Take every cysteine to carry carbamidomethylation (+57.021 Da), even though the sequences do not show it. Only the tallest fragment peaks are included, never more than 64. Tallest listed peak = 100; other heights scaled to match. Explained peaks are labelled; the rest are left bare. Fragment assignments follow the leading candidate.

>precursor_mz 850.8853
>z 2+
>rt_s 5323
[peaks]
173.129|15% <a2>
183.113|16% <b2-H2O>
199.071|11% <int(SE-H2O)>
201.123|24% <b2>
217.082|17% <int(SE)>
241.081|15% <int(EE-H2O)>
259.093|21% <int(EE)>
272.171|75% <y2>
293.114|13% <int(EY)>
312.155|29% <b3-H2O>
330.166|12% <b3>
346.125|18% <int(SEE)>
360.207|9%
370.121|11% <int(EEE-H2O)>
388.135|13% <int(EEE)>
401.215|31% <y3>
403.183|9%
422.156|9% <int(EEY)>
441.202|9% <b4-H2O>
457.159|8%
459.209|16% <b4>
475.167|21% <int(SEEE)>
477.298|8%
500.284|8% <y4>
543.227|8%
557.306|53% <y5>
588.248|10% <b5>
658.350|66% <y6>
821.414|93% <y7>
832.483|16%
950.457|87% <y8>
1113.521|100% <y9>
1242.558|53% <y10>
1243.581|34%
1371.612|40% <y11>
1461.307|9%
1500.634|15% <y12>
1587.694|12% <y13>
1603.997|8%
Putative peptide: LSEEEYEYTGVEPR
How sure: 99%
Close rivals: -
Elemental formula: C74H109N17O29; Bond coverage: 12 of 13; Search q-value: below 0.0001; Protein: citrate synthase (unknown stereospecificity) (gltA, O66541); Location: 237-250; Species: Aquifex aeolicus; Measured neutral mass: 1699.756 Da

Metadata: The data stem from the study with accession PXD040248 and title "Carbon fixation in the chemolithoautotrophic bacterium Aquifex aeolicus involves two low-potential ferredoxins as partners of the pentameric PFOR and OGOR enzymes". The sample was sourced from Aquifex aeolicus. Experimental condition: strain: VF5; material: cells; medium: SME mineral medium with thiosulfate under H2/CO2; time: late exponential phase; extract: total protein extract (5% SDS), S-Trap digestion. The protease here was trypsin. Note that the data were acquired on Q Exactive with HCD fragmentation.